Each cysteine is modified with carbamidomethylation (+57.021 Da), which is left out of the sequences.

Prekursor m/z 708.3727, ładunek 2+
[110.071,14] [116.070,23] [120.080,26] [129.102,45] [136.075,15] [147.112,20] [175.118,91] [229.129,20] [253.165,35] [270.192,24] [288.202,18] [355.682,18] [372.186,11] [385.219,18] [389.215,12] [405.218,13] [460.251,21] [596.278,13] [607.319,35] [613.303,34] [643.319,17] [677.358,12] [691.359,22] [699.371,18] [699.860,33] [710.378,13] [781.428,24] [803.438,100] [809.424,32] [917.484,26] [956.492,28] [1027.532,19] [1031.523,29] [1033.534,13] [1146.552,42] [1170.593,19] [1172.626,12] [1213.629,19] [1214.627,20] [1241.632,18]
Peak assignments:
- 175.118: y1
- 389.215: y3
- 460.251: y4
- 607.319: y5
- 803.438: y7
- 917.484: y8
- 1031.523: y9
- 1146.552: y10
- 270.192: b2
- 385.219: b3
- 613.303: b5
- 355.682: b6²⁺
- 809.424: b7
- 405.218: b7²⁺
- 956.492: b8
- 1027.532: b9
- 1170.593: b10
- 1241.632: b11
- 229.129: y2-NH3
- 372.186: y3-NH3
- 643.319: y11-NH3²⁺
- 253.165: b2-NH3
- 596.278: b5-NH3
- 781.428: a7
- 1213.629: a11
- 699.371: precursor-H2O²⁺
- 699.860: precursor-NH3²⁺
- 120.080: imm(F)
- 1214.627: a11 iso1
Potential peptides:
  LRDNNPVFAE[Methyl]AR, 90%
PTMs: methylation on E10
Chemical formula: C61H98N20O19
Monoisotopic mass: 1414.7317 Da
Precursor error: -0.6 ppm
Explained intensity: 80%
Backbone bonds with an ion: 10 of 11
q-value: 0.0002
Residues whose order the peaks leave open: L1-R2

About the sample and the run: The biological material was derived from Prevotella intermedia ATCC 25611 = DSM 20706. The study characterises C-terminal glycosylation and signal cleavage of type IX secretion system cargo proteins in Prevotella intermedia, which carry short or long C-terminal signal domains. Membrane and outer membrane vesicle fractions were partially deglycosylated, separated by SDS-PAGE into gel segments and analysed by LC-MS/MS; culture fluid proteins below 10 kDa were analysed to locate cleavage sites. Sample details: strain: ATCC 25611; medium: brain-heart infusion and tryptic soy broth with hemin, vitamin K and cysteine; time: 24 h growth. Proteins were subjected to digestion with trypsin. The mass spectrometer was Orbitrap Fusion Lumos.